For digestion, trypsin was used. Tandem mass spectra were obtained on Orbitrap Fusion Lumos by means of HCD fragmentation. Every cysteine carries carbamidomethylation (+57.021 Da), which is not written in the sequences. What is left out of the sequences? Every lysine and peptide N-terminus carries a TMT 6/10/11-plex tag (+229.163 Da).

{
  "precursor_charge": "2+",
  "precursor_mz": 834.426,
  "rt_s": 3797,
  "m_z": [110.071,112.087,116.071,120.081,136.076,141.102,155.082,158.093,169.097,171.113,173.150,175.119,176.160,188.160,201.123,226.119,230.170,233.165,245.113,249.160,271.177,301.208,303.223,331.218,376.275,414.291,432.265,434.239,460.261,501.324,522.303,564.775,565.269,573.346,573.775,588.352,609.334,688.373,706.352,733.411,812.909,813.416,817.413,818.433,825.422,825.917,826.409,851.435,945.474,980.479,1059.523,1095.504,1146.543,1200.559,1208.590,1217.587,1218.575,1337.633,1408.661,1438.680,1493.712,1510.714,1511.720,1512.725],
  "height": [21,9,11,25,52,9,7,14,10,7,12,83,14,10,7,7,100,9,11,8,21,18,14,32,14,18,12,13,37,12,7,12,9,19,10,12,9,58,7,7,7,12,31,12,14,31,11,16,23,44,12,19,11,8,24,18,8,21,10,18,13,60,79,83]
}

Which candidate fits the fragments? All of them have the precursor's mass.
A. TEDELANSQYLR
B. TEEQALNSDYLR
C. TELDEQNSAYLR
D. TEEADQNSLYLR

C - TELDEQNSAYLR.

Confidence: very strong
Marked peaks: 112.087 = imm R-NH3 | 136.076 = imm Y | 158.093 = y(1)-NH3+ | 175.119 = y(1)+ | 230.170 = whole tag | 271.177 = y(2)-NH3+ | 303.223 = a(1)+ | 331.218 = b(1)+ | 432.265 = a(2)+ | 434.239 = y(3)-NH3+ | 460.261 = b(2)+ | 522.303 = y(4)+ | 573.346 = b(3)+ | 609.334 = y(5)+ | 688.373 = b(4)+ | 706.352 = y(6)-NH3+ | 817.413 = b(5)+ | 825.422 = precursor-H2O++ | 825.917 = precursor-NH3++ | 826.409 = precursor-NH3++ 13C | 851.435 = y(7)+ | 945.474 = b(6)+ | 980.479 = y(8)+ | 1059.523 = b(7)+ | 1095.504 = y(9)+ | 1146.543 = b(8)+ | 1200.559 = b(9)-NH3+ | 1208.590 = y(10)+ | 1217.587 = b(9)+ | 1218.575 = b(9)+ 13C | 1337.633 = y(11)+